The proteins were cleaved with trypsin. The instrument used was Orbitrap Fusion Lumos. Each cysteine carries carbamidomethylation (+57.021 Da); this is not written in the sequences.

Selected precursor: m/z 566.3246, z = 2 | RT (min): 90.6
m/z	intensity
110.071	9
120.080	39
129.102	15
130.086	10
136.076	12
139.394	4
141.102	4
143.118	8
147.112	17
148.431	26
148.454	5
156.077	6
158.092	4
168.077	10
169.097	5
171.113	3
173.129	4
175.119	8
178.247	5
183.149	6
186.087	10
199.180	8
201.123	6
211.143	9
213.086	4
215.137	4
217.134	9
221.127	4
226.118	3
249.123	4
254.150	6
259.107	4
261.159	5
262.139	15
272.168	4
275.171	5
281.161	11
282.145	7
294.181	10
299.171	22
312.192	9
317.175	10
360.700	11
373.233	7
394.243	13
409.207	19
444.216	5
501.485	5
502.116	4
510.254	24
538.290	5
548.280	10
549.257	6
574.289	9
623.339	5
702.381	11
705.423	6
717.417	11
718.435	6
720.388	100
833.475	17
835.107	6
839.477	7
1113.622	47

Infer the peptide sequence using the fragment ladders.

Converting the precursor at m/z 566.3246 (2+) to neutral mass gives 1130.635 Da.

y series | from C-terminus | start H2O + H+ (19.018):
y1 147.112: +128.094 = K
y2 262.139: +115.027 = D
y3 409.207: +147.068 = F
y4 510.254: +101.047 = T
y5 623.339: +113.085 = L/I
y6 720.388: +97.049 = P
y7 833.475: +113.087 = L/I
Remainder from the last y ion to MH+: 298.17 = an unread stretch

Stepping through the b ions from the N-terminus, beginning from a proton (1.007):
b2 186.087: +185.080 = tentatively A + N, or G + Q, order unknown
b3 299.171: +113.084 = L/I

Putting the steps together: {185.080}LLPLTFDK. This is not a full sequence. L stands for leucine or isoleucine, which have the same mass.

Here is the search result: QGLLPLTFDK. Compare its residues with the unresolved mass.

Gap 185.080 -> QG (185.080)
Calculated mass 1130.634 Da; observed 1130.635 Da.

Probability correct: 0.99
Fragment matches: imm. F 120.080 | y1-H2O 129.102 | y1-NH3 130.086 | int GL-CO 143.118 | y1 147.112 | a2 158.092 | b2-H2O 168.077 | int GL 171.113 | int LP-CO 183.149 | b2 186.087 | int LP 211.143 | int LT 215.137 | int TF-CO 221.127 | int TF 249.123 | y2 262.139 | b3-H2O 281.161 | b3-NH3 282.145 | int PLT-H2O 294.181 | b3 299.171 | int PLT 312.192 | y6^2+ 360.700 | b4-H2O 394.243 | y3 409.207 | y4 510.254 | int PLTFD 574.289 | y5 623.339 | y6-H2O 702.381 | b7-H2O 705.423 | y6 720.388 | y7 833.475